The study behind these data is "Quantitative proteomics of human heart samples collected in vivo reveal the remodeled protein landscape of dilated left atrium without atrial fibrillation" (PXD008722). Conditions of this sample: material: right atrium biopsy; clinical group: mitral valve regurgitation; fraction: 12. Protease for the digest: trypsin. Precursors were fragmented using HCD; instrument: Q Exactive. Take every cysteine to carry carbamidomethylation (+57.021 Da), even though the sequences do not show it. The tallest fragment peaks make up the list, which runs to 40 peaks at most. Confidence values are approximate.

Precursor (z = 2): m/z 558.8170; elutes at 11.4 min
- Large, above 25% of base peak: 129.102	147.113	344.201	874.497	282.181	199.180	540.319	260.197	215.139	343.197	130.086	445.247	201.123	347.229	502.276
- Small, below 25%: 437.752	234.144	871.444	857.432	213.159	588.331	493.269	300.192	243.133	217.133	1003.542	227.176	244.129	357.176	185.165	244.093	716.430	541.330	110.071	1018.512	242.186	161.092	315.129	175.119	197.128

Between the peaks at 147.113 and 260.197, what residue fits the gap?
Subtraction gives 113.084, which matches the residue mass of leucine or isoleucine (L/I) (113.084).

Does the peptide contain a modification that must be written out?
No, there is none to report.

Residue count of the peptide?
Residues: 11.

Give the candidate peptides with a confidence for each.
IEGTKGEAALK (0.99)

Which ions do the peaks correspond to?
129.102: y1-18
130.086: y1-17
147.113: y1
215.139: a2
242.186: y2-18
243.133: b2
260.197: y2
437.752: y9^2
493.269: y10-18^2
502.276: y10^2
588.331: y6
716.430: y7
857.432: b9
874.497: y9
1003.542: y10